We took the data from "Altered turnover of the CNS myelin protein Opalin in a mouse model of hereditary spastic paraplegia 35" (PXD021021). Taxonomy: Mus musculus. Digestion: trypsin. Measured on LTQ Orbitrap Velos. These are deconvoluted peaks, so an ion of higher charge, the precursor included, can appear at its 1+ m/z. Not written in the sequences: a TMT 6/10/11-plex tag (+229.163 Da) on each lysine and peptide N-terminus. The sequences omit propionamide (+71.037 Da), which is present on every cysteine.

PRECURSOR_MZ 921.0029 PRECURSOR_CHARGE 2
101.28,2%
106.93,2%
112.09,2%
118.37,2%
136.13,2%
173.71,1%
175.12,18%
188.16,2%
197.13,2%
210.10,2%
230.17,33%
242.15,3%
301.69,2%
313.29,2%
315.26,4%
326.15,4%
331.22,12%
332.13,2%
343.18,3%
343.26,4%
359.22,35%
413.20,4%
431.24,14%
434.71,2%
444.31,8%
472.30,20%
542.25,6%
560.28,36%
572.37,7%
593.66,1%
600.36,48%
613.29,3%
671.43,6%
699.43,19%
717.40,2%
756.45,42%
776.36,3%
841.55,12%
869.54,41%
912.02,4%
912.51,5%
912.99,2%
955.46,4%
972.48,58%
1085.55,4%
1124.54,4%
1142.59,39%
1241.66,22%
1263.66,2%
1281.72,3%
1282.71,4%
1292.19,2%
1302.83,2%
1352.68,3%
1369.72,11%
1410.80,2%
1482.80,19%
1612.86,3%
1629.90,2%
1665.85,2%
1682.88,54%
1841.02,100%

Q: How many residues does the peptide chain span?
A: The peptide has 15 residues.

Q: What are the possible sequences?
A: ELQVGIPVTDEAGQR
Estimated confidence: 99%

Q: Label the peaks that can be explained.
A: 112.09: imm(R-NH3), 175.12: y1, 197.13: int(PV), 230.17: whole tag, 242.15: int(LQ), 331.22: a1, 343.18: y3-NH3, 359.22: b1, 413.20: int(PVTD), 431.24: y4, 444.31: a2, 472.30: b2, 542.25: int(PVTDE), 560.28: y5, 572.37: a3, 600.36: b3, 613.29: int(PVTDEA), 671.43: a4, 699.43: b4, 756.45: b5, 776.36: y7, 841.55: a6, 869.54: b6, 955.46: y9-NH3, 972.48: y9, 1142.59: y11, 1241.66: y12, 1369.72: y13, 1482.80: y14, 1841.02: precursor